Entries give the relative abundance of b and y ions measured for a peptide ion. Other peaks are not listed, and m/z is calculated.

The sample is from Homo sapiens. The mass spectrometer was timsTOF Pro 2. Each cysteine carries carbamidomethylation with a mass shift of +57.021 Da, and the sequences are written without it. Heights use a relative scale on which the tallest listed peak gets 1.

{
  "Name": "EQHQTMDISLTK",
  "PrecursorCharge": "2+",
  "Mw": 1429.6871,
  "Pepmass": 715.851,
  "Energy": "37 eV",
  "x": [361.24,448.28,523.23,676.39,870.34,908.48,1070.46,1173.59],
  "int": [0.779,0.541,1.000,0.616,0.483,0.459,0.506,0.267],
  "label": ["y(3)","y(4)","b(4)","y(6)","b(7)","y(8)","b(9)","y(10)"]
}

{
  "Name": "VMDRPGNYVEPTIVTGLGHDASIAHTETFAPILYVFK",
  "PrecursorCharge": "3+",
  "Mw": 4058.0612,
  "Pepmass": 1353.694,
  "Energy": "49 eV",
  "x": [393.25,556.31,581.27,669.40,836.92,879.53,933.42,1097.64,1112.05,1194.12,1428.78],
  "int": [0.667,0.760,0.874,0.380,0.740,0.273,0.333,0.567,0.700,0.127,1.000],
  "label": ["y(3)","y(4)","b(10)++","y(5)","b(15)++","y(7)","b(8)","y(9)","b(21)++","y(22)++","y(12)"]
}

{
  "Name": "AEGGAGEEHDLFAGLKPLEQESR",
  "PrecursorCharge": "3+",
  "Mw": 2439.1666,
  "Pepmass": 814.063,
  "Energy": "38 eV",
  "x": [262.15,572.23,648.29,744.41,761.38,858.43,870.46,986.53,999.50,1028.01,1120.55,1341.57],
  "int": [0.764,0.580,0.771,0.458,0.478,1.000,0.834,0.656,0.516,0.293,0.401,0.458],
  "label": ["y(2)","b(7)","y(5)","y(13)++","y(6)","y(7)","y(15)++","y(8)","y(17)++","y(18)++","y(21)++","b(14)"]
}

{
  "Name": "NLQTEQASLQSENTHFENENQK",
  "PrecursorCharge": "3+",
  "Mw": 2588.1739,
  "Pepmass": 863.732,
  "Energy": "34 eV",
  "x": [356.19,457.24,518.26,586.28,632.30,695.31,714.34,738.82,761.34,785.38,802.85,859.39,872.41,902.91,938.43,1002.46,1066.98,1100.99,1117.50,1181.53,1389.60],
  "int": [0.443,0.638,0.398,0.150,0.573,0.634,0.362,0.516,0.325,0.463,1.000,0.406,0.256,0.350,0.362,0.463,0.313,0.248,0.394,0.419,0.203],
  "label": ["b(3)","b(4)","y(4)","b(5)","y(5)","y(11)++","b(6)","y(12)++","y(6)","b(7)","y(13)++","y(14)++","b(8)","y(15)++","y(16)++","y(17)++","y(18)++","b(19)++","y(19)++","y(20)++","y(11)"]
}

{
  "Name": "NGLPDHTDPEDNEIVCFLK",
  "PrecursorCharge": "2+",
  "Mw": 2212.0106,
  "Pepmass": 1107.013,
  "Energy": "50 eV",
  "x": [382.21,567.30,850.37,1434.58,1579.73],
  "int": [0.420,0.751,1.000,0.716,0.148],
  "label": ["b(4)","y(4)","b(8)","b(13)","y(13)"]
}

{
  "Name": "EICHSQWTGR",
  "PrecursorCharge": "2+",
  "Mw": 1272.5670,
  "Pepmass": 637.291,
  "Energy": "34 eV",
  "x": [232.14,403.16,519.27,540.22,647.33,734.36,871.42,1031.45],
  "int": [0.634,0.169,0.484,0.690,0.709,1.000,0.455,0.094],
  "label": ["y(2)","b(3)","y(4)","b(4)","y(5)","y(6)","y(7)","y(8)"]
}